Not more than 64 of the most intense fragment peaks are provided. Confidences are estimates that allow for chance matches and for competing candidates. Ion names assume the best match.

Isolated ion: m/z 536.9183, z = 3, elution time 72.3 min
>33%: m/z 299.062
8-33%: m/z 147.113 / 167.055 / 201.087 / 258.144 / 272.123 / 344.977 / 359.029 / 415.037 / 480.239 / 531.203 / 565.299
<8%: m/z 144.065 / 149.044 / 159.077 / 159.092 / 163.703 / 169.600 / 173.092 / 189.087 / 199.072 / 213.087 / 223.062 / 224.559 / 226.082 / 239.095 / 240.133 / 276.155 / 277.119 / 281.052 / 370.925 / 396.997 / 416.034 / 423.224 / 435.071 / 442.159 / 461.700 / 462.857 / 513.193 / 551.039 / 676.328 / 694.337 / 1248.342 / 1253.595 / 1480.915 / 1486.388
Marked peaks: 147.11 -> y1 +K | 276.16 -> y2 +E | 423.22 -> y3 +F | 565.30 -> y5 +AA | 694.34 -> y6 +E | 531.20 -> b5 | 258.14 -> y2-H2O | 676.33 -> y6-H2O | 199.07 -> b2-H2O | 442.16 -> b4-H2O | 513.19 -> b5-H2O | 189.09 -> a2 | 272.12 -> int EAA
Best hit: DTENAIEAAEAAFEK
Est. probability: 0.90
Also possible: -
Modifications: none | Elemental formula: C68H105N17O28 | Precursor error: +1.0 ppm | Matched intensity: 24% | From protein: Succinate-semialdehyde dehydrogenase (MMYC01_201785, A0A175WF97) | Location: 90-104 | Organism: Madurella mycetomatis | Measured neutral mass: 1607.733 Da

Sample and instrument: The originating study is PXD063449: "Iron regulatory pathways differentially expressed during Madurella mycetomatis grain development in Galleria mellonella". This one is from Madurella mycetomatis. Recorded for this sample: strain: MM55; material: mycelia; treatment: iron limitation; time: 7 days; medium: iron-deplete yeast nitrogen base with glucose and glutamine, pH 6.5; extract: SDS lysate, FASP tryptic digest. The peptides come from proteins digested with trypsin. MS/MS on Q Exactive, fragmentation by HCD.